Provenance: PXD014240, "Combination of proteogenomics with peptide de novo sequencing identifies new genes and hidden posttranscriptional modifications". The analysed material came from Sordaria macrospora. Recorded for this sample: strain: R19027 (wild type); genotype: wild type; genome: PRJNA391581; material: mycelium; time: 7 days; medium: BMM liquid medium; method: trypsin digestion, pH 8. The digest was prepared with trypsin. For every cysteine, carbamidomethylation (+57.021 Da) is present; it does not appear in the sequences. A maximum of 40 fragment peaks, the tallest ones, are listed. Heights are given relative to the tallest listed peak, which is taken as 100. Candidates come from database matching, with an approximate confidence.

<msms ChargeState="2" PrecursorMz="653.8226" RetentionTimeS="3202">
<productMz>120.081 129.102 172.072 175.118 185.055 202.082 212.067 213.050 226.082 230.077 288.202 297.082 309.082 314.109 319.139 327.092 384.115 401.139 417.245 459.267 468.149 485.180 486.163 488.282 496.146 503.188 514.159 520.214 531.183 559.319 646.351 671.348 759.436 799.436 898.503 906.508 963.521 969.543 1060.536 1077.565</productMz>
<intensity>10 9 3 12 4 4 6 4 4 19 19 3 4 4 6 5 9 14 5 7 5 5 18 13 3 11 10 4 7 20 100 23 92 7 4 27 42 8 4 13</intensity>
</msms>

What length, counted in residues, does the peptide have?
It has 12 residues.

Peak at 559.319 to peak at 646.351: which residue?
Measured gap 87.032 versus residue mass 87.032: a match to serine (S).

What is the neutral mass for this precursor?
First m/z − 1.00728, then × 2: 1305.631 Da.

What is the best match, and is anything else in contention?
DNNGFISAAELR - 0.99

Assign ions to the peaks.
immonium F at 120.081; internal NG at 172.072; y1 at 175.118; a2 at 202.082; b2-H2O at 212.067; b2-NH3 at 213.050; b2 at 230.077; y2 at 288.202; internal NGF at 319.139; b3-NH3 at 327.092; b4-NH3 at 384.115; b4 at 401.139; y3 at 417.245; y4 at 488.282; b5-NH3 at 531.183; y5 at 559.319; y6 at 646.351; y7 at 759.436; y8 at 906.508; y9 at 963.521; y10-NH3 at 1060.536; y10 at 1077.565

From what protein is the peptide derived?
Calmodulin (SMACR_04466, A0A8S8ZUQ1), residues 96 to 107.